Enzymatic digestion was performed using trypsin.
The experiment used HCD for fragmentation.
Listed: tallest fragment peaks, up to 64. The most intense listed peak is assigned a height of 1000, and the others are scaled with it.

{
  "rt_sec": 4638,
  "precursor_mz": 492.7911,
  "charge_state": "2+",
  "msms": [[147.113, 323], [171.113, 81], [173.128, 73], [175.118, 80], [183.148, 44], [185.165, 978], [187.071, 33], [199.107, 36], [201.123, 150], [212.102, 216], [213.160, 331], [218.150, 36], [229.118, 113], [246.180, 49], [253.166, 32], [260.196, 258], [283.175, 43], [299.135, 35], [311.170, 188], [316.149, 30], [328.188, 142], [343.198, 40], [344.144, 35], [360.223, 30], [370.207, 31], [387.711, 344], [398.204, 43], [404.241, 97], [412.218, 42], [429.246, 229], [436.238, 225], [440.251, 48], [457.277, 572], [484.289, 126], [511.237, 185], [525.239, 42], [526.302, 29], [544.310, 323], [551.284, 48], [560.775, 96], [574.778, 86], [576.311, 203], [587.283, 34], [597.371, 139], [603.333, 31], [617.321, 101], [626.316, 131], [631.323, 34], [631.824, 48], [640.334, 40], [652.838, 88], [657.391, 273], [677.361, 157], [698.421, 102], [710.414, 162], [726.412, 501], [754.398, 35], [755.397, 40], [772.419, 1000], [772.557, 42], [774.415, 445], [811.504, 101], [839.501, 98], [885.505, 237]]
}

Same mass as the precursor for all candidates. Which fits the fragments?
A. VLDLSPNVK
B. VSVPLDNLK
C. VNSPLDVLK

Candidate A.

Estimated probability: 99%
Assigned peaks: 147.11 = y1+, 173.13 = LS-CO internal, 185.17 = a2+, 201.12 = LS internal, 212.10 = PN internal, 213.16 = b2+, 229.12 = LD internal, 246.18 = y2+, 299.14 = SPN internal, 311.17 = PNV internal, 316.15 = DLS internal, 328.19 = b3+, 343.20 = y3-NH3+, 360.22 = y3+, 398.20 = SPNV internal, 412.22 = LSPN internal, 440.25 = y4-NH3+, 457.28 = y4+, 526.30 = y5-H2O+, 544.31 = y5+, 657.39 = y6+, 755.40 = y7-NH3+, 772.42 = y7+, 885.51 = y8+
Looks chimeric with: LVPTFPNAK, 2+, precursor 493.79. Ions: 218.15 = y2+, 429.25 = y4+, 576.31 = y5+, 677.36 = y6+, 774.42 = y7+